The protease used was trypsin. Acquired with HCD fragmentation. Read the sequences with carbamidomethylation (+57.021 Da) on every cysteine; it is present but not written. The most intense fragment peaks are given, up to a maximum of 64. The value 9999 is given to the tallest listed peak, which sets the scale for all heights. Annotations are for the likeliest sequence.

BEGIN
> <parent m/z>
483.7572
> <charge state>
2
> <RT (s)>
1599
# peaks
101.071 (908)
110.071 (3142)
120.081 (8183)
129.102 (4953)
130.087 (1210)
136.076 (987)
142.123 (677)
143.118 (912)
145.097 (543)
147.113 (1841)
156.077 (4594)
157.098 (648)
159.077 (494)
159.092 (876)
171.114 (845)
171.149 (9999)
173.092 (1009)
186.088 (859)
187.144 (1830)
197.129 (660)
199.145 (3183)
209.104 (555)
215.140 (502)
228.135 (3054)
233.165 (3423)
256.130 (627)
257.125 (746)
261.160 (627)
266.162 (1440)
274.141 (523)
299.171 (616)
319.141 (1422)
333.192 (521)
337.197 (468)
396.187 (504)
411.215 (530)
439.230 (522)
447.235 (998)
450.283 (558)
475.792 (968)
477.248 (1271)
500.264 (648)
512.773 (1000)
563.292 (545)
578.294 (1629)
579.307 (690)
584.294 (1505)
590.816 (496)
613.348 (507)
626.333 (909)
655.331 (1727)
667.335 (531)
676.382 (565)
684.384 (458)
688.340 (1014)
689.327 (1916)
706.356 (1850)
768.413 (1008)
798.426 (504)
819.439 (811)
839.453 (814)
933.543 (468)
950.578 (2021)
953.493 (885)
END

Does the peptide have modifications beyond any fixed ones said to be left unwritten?
No, there is none to report.

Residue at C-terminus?
K, lysine.

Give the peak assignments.
y1 = 147.113, y2 = 333.192, y4 = 477.248, y5 = 578.294, y6 = 706.356, y7 = 819.439, b2 = 261.160, y1-H2O = 129.102, y1-NH3 = 130.087, y6-H2O = 688.340, y6-NH3 = 689.327, a2 = 233.165, Q immonium = 101.071, F immonium = 120.081, W immonium = 159.092

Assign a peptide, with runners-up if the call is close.
  FLQTSGWK (confidence 99%)
Probable co-eluting peptide: VVAGVANALAHKYH (3+, m/z 483.94): y1 = 156.077, b2 = 199.145, y2 = 319.141, y3 = 447.235, y4 = 584.294, y5 = 655.331, y6 = 768.413, y7 = 839.453, y8 = 953.493